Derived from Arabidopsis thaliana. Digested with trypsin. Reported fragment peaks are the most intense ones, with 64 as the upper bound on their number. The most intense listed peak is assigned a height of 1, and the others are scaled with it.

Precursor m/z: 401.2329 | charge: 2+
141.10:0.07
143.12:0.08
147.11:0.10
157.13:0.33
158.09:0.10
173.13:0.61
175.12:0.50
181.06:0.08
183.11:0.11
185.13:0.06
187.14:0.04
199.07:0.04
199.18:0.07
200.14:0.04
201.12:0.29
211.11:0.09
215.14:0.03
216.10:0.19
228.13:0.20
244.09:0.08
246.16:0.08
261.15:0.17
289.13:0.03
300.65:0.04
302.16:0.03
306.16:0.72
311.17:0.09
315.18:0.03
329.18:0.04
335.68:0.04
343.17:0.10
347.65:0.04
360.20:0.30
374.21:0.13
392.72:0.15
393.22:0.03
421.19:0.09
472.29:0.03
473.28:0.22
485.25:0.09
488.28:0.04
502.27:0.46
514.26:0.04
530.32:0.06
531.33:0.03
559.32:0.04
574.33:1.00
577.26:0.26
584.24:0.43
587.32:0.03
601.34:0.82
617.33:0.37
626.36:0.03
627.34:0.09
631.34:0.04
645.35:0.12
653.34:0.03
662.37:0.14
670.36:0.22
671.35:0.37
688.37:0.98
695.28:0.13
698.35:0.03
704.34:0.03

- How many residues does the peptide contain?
  A total of 7 residues.

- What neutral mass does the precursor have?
  Take the m/z, subtract 1.00728, multiply what remains by 2, and you get 800.451 Da.

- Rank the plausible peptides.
  INTINAR, very high, 99%

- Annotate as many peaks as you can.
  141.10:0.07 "?"
143.12:0.08 "?"
147.11:0.10 "?"
157.13:0.33 "?"
158.09:0.10 "y1-NH3"
173.13:0.61 "?"
175.12:0.50 "y1"
181.06:0.08 "?"
183.11:0.11 "?"
185.13:0.06 "?"
187.14:0.04 "internal TI-CO"
199.07:0.04 "?"
199.18:0.07 "?"
200.14:0.04 "a2"
201.12:0.29 "?"
211.11:0.09 "b2-NH3"
215.14:0.03 "internal TI"
216.10:0.19 "internal NT"
228.13:0.20 "b2"
244.09:0.08 "?"
246.16:0.08 "y2"
261.15:0.17 "?"
289.13:0.03 "?"
300.65:0.04 "?"
302.16:0.03 "?"
306.16:0.72 "?"
311.17:0.09 "b3-H2O"
315.18:0.03 "?"
329.18:0.04 "b3"
335.68:0.04 "y6-H2O 2+"
343.17:0.10 "y3-NH3"
347.65:0.04 "?"
360.20:0.30 "y3"
374.21:0.13 "?"
392.72:0.15 "precursor-NH3 2+"
393.22:0.03 "?"
421.19:0.09 "?"
472.29:0.03 "?"
473.28:0.22 "y4"
485.25:0.09 "?"
488.28:0.04 "?"
502.27:0.46 "?"
514.26:0.04 "?"
530.32:0.06 "?"
531.33:0.03 "?"
559.32:0.04 "?"
574.33:1.00 "y5"
577.26:0.26 "?"
584.24:0.43 "?"
587.32:0.03 "?"
601.34:0.82 "?"
617.33:0.37 "?"
626.36:0.03 "?"
627.34:0.09 "b6"
631.34:0.04 "?"
645.35:0.12 "?"
653.34:0.03 "?"
662.37:0.14 "?"
670.36:0.22 "y6-H2O"
671.35:0.37 "y6-NH3"
688.37:0.98 "y6"
695.28:0.13 "?"
698.35:0.03 "?"
704.34:0.03 "?"